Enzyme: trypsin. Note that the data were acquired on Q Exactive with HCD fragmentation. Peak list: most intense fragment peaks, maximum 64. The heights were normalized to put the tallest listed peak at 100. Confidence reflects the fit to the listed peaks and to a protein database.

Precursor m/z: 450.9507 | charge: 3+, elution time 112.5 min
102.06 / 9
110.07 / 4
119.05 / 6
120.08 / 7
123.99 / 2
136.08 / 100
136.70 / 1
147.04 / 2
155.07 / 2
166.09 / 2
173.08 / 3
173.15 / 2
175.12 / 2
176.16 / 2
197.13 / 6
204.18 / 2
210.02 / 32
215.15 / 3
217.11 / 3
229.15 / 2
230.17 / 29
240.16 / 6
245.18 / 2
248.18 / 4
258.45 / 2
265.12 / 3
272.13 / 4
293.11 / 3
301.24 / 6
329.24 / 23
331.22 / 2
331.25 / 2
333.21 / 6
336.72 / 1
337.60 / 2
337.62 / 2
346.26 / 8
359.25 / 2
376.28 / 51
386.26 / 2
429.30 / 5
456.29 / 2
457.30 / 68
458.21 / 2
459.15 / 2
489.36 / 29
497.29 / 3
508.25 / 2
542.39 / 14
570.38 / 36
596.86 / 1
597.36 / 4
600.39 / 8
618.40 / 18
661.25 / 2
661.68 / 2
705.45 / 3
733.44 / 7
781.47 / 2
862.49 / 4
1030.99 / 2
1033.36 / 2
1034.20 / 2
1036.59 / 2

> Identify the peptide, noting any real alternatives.
(tmt)-VQLYELK(tmt)
Est. probability: 95%
Competing matches: none

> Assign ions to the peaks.
ion	m/z
y1	376.28
y2	489.36
y2++	245.18
y3	618.40
y4	781.47
b1	329.24
b2	457.30
b3	570.38
b4	733.44
b5	862.49
y1-NH3	359.25
y3-H2O	600.39
a1	301.24
a2	429.30
a3	542.39
a4	705.45
internal YE-CO	265.12
internal YE	293.11
immonium E	102.06
immonium Y	136.08
whole tag	230.17

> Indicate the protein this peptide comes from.
Pre-mRNA-splicing factor 38B (Prpf38b, Q80SY5), residues 75 to 81 (other genes whose proteins hold it: 1).

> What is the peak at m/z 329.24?
At m/z 329.24 the ion is b1, which denotes the first residue (V), charge 1+.

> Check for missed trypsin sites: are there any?
None were missed.